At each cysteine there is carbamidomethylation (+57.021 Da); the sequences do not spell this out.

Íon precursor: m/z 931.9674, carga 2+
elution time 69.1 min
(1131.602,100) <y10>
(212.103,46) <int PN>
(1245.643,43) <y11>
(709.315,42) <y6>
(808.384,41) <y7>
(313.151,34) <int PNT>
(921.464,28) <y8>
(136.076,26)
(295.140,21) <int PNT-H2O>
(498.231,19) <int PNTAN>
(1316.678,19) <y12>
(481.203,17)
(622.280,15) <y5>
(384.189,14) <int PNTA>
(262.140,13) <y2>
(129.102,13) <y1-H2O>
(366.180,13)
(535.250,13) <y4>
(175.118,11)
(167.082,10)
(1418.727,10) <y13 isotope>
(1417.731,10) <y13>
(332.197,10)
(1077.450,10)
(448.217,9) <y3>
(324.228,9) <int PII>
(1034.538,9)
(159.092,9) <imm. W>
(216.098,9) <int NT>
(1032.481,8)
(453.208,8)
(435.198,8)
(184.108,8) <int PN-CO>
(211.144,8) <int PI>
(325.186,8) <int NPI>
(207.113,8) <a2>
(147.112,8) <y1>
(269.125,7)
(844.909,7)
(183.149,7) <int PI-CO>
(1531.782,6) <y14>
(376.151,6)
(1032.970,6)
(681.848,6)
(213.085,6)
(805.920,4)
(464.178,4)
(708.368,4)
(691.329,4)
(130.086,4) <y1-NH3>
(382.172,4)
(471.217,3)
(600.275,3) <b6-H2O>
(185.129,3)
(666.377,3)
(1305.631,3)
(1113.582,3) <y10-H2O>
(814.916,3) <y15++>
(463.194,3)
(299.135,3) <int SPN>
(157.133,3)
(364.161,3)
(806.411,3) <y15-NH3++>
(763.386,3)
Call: FSPNTANPIIVSSSWDK, very high, 99%
Modified residues: none; Monoisotopic mass: 1861.9210 Da; Protein's organism: Dreissena polymorpha; Neutral mass: 1861.920 Da; Stretches of unproven order: F1-S2, P8-I9

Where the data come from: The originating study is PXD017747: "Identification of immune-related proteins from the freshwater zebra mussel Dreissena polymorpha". Taxon: Dreissena polymorpha. Protein cleavage by trypsin. Instrument used: Q Exactive HF.